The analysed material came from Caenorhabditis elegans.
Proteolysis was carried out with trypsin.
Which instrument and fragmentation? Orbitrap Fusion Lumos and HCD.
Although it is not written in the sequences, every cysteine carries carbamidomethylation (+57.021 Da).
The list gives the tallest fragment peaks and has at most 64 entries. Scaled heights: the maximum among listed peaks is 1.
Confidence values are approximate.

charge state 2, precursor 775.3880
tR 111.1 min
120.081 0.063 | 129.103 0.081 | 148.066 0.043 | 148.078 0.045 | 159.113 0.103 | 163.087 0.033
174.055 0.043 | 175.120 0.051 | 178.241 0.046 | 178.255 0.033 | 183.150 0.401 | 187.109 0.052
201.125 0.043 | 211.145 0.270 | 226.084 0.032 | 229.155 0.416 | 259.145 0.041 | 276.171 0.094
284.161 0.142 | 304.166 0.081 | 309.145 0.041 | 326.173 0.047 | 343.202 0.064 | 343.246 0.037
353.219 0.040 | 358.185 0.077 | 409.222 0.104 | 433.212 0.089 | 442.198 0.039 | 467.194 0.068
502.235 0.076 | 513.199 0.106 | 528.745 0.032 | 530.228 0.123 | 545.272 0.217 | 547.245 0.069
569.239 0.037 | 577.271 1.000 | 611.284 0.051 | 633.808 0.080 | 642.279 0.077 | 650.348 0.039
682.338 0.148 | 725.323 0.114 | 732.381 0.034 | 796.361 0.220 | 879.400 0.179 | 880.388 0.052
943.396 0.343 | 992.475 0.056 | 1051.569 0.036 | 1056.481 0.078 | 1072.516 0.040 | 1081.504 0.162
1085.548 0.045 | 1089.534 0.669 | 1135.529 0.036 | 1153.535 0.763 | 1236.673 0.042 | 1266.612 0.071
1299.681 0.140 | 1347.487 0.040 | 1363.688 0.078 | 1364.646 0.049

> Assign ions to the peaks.
120.081 is Imm-F; 159.113 is a2; 175.120 is y1; 183.150 is int PL-28; 187.109 is b2; 211.145 is int PL; 284.161 is b3; 409.222 is y3; 528.745 is y9^2; 545.272 is y10-64^2; 577.271 is y10^2; 611.284 is y5; 633.808 is y11^2; 682.338 is y12^2; 725.323 is y6; 796.361 is y7; 879.400 is y8-64; 943.396 is y8; 1056.481 is y9; 1089.534 is y10-64; 1135.529 is y10-18; 1153.535 is y10; 1266.612 is y11; 1299.681 is y12-64

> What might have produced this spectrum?
SVPLPIM(ox)ANSDFSR - very high, 99%

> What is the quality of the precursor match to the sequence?
A theoretical m/z of 775.3876 puts the error at +0.5 ppm.

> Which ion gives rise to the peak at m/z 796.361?
The ion observed at m/z 796.361 is y7. It represents the last 7 residues (ANSDFSR), charge 1+.

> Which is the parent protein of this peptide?
Large ribosomal subunit protein uL4 (rpl-4, O02056), residues 278 to 291.